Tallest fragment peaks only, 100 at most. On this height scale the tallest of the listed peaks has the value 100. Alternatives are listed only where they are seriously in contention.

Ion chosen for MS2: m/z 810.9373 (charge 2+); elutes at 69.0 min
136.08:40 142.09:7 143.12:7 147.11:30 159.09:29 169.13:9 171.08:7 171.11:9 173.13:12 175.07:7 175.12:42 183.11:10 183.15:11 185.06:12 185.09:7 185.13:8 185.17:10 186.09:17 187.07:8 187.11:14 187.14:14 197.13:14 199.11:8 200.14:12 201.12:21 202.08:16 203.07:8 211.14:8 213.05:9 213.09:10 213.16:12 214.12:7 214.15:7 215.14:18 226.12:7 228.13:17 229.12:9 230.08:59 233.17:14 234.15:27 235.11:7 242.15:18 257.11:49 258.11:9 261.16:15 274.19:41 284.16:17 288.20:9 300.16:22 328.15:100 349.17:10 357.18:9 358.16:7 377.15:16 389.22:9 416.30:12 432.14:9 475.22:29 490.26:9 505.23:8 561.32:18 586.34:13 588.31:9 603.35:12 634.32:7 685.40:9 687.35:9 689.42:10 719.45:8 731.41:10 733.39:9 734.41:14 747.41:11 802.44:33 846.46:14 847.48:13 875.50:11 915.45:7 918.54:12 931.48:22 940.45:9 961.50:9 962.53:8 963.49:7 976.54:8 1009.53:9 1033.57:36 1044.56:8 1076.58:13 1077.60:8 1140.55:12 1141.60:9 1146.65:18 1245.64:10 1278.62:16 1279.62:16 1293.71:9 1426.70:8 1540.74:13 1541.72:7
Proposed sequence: [Acetyl]-VDAFLGTWKLVDSK 0.99
Modified residues: acetylation on the N-terminus
Matched intensity: 29%
Bond coverage: 12 of 13
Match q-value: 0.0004
Precursor neutral mass: 1619.860 Da
Fragment annotation:
b3	328.15
b2	257.11
y9	1033.57
y1	147.11
Imm-W	159.09
b4	475.22
y2	234.15
a3	300.16
y10	1146.65
y5	561.32
y7	875.50
y3	349.17
y6	689.42
y11	1293.71
a2	229.12
b5	588.31
y8	976.54
b1	142.09

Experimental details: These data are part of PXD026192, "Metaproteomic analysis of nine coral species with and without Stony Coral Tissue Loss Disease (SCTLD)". Experimental condition: organism: Pseudodiploria strigosa; material: coral nubbin (tissue with skeleton). The proteins underwent trypsin digestion. The mass spectrometer was Orbitrap Fusion Lumos.